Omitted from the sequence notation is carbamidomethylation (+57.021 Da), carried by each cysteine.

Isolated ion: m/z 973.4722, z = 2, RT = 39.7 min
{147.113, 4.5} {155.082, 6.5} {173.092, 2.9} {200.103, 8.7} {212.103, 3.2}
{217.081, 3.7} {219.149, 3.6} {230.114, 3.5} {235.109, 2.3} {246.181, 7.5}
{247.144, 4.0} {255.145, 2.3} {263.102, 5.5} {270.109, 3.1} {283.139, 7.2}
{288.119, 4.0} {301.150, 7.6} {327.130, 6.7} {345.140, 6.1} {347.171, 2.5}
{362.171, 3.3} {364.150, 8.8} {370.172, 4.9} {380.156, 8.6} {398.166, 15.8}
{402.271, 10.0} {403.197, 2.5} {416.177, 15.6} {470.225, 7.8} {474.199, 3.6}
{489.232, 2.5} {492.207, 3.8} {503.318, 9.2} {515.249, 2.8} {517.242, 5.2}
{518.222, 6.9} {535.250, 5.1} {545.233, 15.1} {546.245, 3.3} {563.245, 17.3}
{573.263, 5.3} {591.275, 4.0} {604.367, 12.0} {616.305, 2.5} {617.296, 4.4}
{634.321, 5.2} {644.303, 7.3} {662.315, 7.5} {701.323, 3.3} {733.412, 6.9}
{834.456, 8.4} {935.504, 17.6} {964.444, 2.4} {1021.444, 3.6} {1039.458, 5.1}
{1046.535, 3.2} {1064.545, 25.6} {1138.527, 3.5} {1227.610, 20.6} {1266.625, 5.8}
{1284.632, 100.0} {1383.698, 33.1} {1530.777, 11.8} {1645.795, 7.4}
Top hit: AGATDFVGYETTETTGVVK
Confidence: very strong
Other possibilities: none found
Molecular formula: C85H132N20O32; Calculated mass: 1944.9317 Da; Error: -0.9 ppm; Backbone bonds with an ion: 15 of 18; Source protein: Alanine--tRNA ligase (alaS, Q9A5C1); Species: Caulobacter vibrioides; Measured neutral mass: 1944.930 Da
Annotated peaks:
147.113  y1
155.082  int. AT-H2O
173.092  int. AT
200.103  b3
212.103  int. GAT-H2O
217.081  int. TD
219.149  int. FV-CO
230.114  int. GAT
235.109  int. DF-CO
246.181  y2
247.144  int. FV
263.102  int. DF
270.109  int. ATD-H2O
283.139  b4-H2O
288.119  int. ATD
301.150  b4
345.140  int. GATD
362.171  int. DFV
364.150  int. TDF
398.166  b5-H2O
402.271  y4
416.177  b5
503.318  y5
535.250  a6
545.233  b6-H2O
563.245  b6
604.367  y6
634.321  a7
644.303  b7-H2O
662.315  b7
701.323  b8-H2O
733.412  y7
834.456  y8
935.504  y9
1046.535  y10-H2O
1064.545  y10
1227.610  y11
1266.625  y12-H2O
1284.632  y12
1383.698  y13
1530.777  y14
1645.795  y15

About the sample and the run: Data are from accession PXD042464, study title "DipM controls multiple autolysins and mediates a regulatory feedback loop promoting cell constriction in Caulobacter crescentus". This sample is of Caulobacter vibrioides origin. Conditions of this sample: strain: NA1000 derivative; material: cells; extract: anti-FLAG co-immunoprecipitation after formaldehyde crosslinking. Enzyme: trypsin. These are HCD spectra acquired on Q Exactive Plus.